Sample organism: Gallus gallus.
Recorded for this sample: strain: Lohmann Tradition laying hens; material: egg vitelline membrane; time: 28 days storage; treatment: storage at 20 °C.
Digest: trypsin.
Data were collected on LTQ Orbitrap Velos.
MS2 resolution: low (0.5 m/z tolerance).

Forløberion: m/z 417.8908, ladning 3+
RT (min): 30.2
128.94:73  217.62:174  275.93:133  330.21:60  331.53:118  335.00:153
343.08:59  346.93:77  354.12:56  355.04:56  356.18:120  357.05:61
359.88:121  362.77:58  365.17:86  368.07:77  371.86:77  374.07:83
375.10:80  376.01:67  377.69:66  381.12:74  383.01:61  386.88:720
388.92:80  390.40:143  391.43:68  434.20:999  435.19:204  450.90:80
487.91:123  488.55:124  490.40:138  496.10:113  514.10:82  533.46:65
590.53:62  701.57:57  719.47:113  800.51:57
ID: FKVN(deam)GDGVVSTK - 0.98
Modified residues: deamidation on N4; Molecular formula: C55H90N14O19; Calculated monoisotopic mass: 1250.6507 Da; Share of listed intensity explained: 43%; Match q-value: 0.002; Protein match: Cadherin-1 (CDH1, P08641); Measured neutral mass: 1250.651 Da
Identified fragments: y(1)-H2O = 128.94 | y(4)++ = 217.62 | b(2) = 275.93 | b(6)++ = 331.53 | y(3) = 335.00 | y(4) = 434.20 | y(4) 13C = 435.19 | y(10)++ = 488.55 | b(4) = 490.40 | b(7) = 719.47